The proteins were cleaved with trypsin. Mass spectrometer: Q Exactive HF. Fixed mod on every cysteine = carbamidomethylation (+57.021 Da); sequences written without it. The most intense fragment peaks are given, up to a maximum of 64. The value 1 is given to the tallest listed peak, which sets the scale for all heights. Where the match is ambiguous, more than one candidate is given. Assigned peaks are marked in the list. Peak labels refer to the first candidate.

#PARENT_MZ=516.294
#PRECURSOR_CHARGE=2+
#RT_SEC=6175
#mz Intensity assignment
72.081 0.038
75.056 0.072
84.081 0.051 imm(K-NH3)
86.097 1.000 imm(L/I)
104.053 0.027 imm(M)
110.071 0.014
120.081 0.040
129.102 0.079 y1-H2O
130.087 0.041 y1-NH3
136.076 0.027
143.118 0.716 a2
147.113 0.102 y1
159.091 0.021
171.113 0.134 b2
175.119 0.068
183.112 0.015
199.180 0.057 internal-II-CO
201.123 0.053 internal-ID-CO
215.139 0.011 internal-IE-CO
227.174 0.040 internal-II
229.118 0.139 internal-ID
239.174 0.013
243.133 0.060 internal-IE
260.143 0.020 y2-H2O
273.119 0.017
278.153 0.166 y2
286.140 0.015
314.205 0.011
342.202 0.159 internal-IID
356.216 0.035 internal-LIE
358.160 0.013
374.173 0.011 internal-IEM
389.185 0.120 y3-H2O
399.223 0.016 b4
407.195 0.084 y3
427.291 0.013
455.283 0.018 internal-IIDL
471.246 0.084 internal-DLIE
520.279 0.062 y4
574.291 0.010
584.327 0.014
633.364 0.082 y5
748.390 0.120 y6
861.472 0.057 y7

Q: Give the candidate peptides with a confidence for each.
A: GIIDLIEMK
Assignment confidence: 99%
Alternatives: none found

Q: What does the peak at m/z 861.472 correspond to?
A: m/z 861.472, ion y7, the last 7 residues (IDLIEMK), charge 1+.

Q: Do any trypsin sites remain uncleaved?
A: There are none.

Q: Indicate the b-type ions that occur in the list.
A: b2 and b4.

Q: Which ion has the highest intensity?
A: That's imm(L/I) at m/z 86.097, in other words the immonium ion of leucine or isoleucine.